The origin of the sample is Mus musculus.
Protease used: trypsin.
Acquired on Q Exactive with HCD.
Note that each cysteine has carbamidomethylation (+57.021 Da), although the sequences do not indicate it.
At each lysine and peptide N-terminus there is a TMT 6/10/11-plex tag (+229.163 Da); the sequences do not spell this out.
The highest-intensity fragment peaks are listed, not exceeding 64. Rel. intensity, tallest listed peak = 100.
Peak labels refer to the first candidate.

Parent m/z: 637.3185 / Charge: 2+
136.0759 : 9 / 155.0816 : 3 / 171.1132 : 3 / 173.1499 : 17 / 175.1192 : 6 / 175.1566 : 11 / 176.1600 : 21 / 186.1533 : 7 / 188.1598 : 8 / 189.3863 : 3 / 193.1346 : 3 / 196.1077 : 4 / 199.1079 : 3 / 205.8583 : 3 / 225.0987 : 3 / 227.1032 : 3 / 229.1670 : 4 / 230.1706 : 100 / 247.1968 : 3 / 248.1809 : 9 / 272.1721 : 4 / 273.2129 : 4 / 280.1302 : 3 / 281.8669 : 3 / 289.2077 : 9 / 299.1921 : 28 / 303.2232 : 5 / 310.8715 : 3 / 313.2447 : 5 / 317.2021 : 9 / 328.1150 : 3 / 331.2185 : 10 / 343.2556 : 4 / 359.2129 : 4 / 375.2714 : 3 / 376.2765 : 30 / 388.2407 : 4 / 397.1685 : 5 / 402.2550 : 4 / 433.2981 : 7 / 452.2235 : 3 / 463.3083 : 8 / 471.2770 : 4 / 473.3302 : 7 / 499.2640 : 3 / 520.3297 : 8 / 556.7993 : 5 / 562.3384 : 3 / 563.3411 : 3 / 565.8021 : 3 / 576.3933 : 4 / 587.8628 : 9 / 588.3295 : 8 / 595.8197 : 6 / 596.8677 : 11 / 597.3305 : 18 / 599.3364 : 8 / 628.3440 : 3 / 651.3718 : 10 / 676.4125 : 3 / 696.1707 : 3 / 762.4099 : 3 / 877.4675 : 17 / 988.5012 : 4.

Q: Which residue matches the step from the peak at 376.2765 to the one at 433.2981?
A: The spacing of 57.0216 matches glycine (G), whose residue mass is 57.0215.

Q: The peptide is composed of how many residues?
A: Peptide length = 7 residues.

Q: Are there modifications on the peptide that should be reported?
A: Yes, the peptide carries phosphorylation on S1.

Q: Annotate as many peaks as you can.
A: y1+ at 376.2765; y2+ at 433.2981; y3+ at 520.3297; y4+ at 651.3718; y6+ at 877.4675; b1+ at 397.1685; y5-H2O+ at 762.4099; parent-H3PO4++ at 588.3295; cleaved tag at 230.1706

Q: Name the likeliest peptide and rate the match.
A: S[Phospho]PEMSGK
Assignment confidence: very high, 99%

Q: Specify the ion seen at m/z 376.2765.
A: m/z 376.2765, ion y1+, the last residue (K), charge 1+.

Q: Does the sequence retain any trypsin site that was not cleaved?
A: Zero missed sites.

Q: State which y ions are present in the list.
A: y1, y2, y3, y4 and y6.

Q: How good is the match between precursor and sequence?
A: The mass error is +2.6 ppm, as the calculated m/z is 637.3168.